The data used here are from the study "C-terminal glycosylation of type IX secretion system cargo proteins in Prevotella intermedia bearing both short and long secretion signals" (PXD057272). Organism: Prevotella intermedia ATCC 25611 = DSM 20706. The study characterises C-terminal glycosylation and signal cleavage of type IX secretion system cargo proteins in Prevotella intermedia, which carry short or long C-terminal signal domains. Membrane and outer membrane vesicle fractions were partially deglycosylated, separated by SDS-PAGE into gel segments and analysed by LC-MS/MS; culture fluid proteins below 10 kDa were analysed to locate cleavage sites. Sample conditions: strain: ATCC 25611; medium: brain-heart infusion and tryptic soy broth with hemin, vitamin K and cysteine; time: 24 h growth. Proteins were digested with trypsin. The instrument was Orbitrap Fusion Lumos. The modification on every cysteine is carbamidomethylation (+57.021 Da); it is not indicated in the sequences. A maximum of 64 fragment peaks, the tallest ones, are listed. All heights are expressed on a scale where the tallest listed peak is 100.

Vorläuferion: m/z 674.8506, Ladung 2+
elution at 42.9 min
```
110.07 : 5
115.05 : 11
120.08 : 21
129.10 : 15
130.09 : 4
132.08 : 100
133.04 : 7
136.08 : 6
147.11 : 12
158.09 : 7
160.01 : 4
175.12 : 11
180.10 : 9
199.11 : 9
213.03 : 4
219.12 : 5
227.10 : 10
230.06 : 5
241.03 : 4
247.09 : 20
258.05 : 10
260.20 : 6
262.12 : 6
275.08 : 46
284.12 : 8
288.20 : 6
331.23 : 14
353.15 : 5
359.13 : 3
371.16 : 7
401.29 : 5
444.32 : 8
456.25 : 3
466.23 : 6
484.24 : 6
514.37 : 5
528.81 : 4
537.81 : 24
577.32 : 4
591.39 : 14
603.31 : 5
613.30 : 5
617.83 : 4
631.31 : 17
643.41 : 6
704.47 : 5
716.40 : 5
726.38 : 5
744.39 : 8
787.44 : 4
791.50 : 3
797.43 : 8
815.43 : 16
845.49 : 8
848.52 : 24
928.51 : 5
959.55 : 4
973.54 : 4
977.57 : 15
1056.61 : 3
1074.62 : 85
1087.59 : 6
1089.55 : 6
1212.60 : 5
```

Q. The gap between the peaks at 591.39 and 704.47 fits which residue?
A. Spacing 113.08 -> leucine or isoleucine (L/I), residue mass 113.08.

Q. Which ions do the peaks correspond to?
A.
- y1 +K, 147.11
- y2 +L, 260.20
- y3 +A, 331.23
- y4 +I, 444.32
- y5 +F, 591.39
- y6 +I, 704.47
- y7 +S, 791.50
- y8 +G, 848.52
- y9 +E, 977.57
- y10 +P, 1074.62
- y10++, 537.81
- y11++ +C, 617.83
- b2 +NC, 275.08
- y1-H2O, 129.10
- y1-NH3, 130.09
- y9-H2O, 959.55
- y10-H2O, 1056.61
- y10-H2O++, 528.81
- b2-NH3, 258.05
- a2, 247.09
- int PE-CO, 199.11
- int PE, 227.10
- int PEG, 284.12
- int PEGS, 371.16
- int PEGSI, 484.24
- int PEGSIF, 631.31
- F immonium, 120.08
- C(cam) immonium, 133.04

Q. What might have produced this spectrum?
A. NCPEGSIFIALK - 0.99

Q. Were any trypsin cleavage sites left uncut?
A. No, none.